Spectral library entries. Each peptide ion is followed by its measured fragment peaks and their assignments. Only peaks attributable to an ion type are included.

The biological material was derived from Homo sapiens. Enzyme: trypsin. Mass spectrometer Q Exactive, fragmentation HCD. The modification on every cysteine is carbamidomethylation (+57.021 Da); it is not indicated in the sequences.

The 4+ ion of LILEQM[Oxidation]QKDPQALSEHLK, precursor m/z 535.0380
101.071 11 Q immonium
102.055 5 E immonium
110.071 13 H immonium
129.102 9 y1-H2O
130.086 5 y1-NH3
147.112 6 y1
199.180 100 a2
215.139 21 int(LE-CO)
226.118 13 int(PQ)
227.175 32 b2
243.133 15 int(LE)
251.150 5 int(HL)
260.196 7 y2
276.101 4 int(QM[Oxidation])
297.155 3 int(PQA)
354.140 10 int(SEH)
363.710 4 y6 2+
371.192 5 int(LEQ)
397.255 14 y3
467.224 9 int(LSEH)
511.784 14 y9 2+
519.222 5 int(M[Oxidation]QKD)
526.299 5 y4
613.328 44 y5
688.863 4 y12-NH3 2+
726.412 30 y6
770.893 6 y13 2+
797.449 38 y7
826.409 13 y14-NH3 2+
890.933 4 y15-NH3 2+
899.440 4 y15 2+
899.944 5 y15 2+ 13C
908.480 7 y8-NH3
925.504 4 y8
1022.559 21 y9
1115.577 5 b9
1137.586 6 y10
Confidence: very high, 99%